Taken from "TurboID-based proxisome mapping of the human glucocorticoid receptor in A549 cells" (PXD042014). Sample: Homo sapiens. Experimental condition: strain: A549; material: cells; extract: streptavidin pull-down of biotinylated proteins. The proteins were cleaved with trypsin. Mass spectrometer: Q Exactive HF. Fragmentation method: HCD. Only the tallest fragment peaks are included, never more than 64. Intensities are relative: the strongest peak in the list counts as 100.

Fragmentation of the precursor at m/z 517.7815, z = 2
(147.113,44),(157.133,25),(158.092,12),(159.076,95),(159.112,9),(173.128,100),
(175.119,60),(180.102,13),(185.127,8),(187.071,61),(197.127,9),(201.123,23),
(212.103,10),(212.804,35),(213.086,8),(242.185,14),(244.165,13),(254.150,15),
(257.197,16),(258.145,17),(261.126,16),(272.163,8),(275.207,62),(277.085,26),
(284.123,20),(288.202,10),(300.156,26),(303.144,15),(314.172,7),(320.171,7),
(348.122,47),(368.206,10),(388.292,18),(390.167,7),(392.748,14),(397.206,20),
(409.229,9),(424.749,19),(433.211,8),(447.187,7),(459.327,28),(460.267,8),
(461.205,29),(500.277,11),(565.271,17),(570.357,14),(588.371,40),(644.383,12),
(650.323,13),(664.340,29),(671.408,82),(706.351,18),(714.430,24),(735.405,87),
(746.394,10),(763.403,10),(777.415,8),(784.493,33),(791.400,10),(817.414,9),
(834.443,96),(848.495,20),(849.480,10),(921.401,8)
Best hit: DAIM(ox)EAIKK - secure
Formula: C44H79N11O15S
Monoisotopic mass: 1033.5478 Da
Explained intensity: 50%
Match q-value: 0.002
Taxon: Homo sapiens
Measured neutral mass: 1033.548 Da
What each peak is: y1 at 147.113, y2 at 275.207, y3 at 388.292, y4 at 459.327, y5 at 588.371, y6 at 735.405, y6++ at 368.206, y7 at 848.495, y7++ at 424.749, y8++ at 460.267, b2 at 187.071, b3 at 300.156, b4 at 447.187, y2-H2O at 257.197, y5-H2O at 570.357, y6-CH4SO at 671.408, y7-CH4SO at 784.493, y7-CH4SO++ at 392.748, a2 at 159.076, a3 at 272.163, internal-EAI at 314.172, internal-M(ox)EA at 348.122, internal-IM(ox)E at 390.167, internal-AIM(ox)E at 461.205